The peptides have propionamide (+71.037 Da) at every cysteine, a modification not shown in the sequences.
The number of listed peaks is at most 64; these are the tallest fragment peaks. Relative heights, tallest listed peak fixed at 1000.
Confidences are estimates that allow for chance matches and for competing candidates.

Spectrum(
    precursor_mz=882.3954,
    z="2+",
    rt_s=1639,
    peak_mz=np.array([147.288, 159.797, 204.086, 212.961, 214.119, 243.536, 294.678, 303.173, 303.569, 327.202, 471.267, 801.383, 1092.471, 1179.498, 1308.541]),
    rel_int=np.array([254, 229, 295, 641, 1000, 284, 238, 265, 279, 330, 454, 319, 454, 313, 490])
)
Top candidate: VNLEESSGM(+15.99)ENSPAGAR (confidence 99%)
Mods: oxidation on M9
Elemental formula: C69H114N22O30S
Calculated mass: 1762.7792 Da
Matched intensity: 62%
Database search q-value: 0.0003
Protein: Sec1 family domain-containing protein 1 (SCFD1, A0AAA9RXC4)
Observed mass: 1762.776 Da
Order not fixed by the main ion series: V1-N2, S6-M9, N11-S12, P13-A14, G15-R17
Identified fragments: 214.119 [b2+], 303.173 [y3+], 327.202 [b3+], 471.267 [y5+], 801.383 [y8+], 1092.471 [b10+], 1179.498 [y12+], 1308.541 [y13+]

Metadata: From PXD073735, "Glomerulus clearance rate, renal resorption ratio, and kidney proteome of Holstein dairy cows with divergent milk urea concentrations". Organism(s): Bos taurus. The sample: strain: German Holstein; material: kidney cortex and medulla; medium: total mixed ration, 15% crude protein. For digestion, trypsin was used. The mass spectrometer was Q Exactive HF.